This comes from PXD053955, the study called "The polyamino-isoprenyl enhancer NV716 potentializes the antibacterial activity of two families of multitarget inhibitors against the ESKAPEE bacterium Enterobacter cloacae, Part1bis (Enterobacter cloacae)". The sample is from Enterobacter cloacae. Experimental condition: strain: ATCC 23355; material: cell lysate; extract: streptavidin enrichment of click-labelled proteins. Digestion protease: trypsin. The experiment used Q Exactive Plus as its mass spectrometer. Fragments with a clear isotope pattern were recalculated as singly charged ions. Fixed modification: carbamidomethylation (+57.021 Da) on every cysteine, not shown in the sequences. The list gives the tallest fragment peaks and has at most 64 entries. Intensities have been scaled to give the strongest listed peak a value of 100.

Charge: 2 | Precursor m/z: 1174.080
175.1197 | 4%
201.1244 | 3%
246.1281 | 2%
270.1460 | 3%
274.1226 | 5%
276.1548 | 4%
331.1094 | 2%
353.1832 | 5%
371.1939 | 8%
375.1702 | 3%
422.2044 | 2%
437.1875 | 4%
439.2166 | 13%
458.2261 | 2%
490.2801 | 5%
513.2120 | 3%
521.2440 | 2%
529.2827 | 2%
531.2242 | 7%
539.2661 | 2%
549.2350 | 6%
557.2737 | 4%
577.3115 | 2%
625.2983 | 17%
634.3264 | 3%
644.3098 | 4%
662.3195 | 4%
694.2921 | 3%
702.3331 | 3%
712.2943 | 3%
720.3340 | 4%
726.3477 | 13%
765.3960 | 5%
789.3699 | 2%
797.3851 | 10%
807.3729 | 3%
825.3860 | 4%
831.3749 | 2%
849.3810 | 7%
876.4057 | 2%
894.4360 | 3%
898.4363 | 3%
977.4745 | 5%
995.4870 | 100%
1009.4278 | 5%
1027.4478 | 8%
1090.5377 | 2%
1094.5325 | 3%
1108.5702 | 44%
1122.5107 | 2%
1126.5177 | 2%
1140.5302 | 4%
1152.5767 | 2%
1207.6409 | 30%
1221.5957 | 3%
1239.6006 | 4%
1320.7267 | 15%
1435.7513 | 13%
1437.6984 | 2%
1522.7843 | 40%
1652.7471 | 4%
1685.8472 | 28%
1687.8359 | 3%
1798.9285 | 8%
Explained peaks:
y2: 276.1548
y3: 439.2166
y4: 625.2983
y5: 726.3477
y6: 797.3851
y7: 898.4363
y8: 995.4870
y9: 1108.5702
y10: 1207.6409
y11: 1320.7267
y12: 1435.7513
y13: 1522.7843
y14: 1685.8472
y15: 1798.9285
b2: 201.1244
b5: 549.2350
b6: 662.3195
b7: 825.3860
b9: 1027.4478
b10: 1140.5302
b11: 1239.6006
y8-H2O: 977.4745
b3-H2O: 270.1460
b4-H2O: 371.1939
b5-H2O: 531.2242
b6-H2O: 644.3098
b7-H2O: 807.3729
b9-H2O: 1009.4278
b10-H2O: 1122.5107
b11-H2O: 1221.5957
a5: 521.2440
a6: 634.3264
internal-CL-CO: 246.1281
internal-CL: 274.1226
internal-TCL: 375.1702
internal-CLY: 437.1875
internal-PTATW: 557.2737
internal-PTATWY: 720.3340
Top hit: LSSTCLYSDIVLPTATWYEK - very strong, 99%
Modified residues: only the fixed ones
Molecular formula: C107H163N23O34S
Explained intensity: 84%
Cleavages seen: 15 of 19
Measured neutral mass: 2346.145 Da
Order not shown by the fragments: L1-S2, S3-C5, E19-K20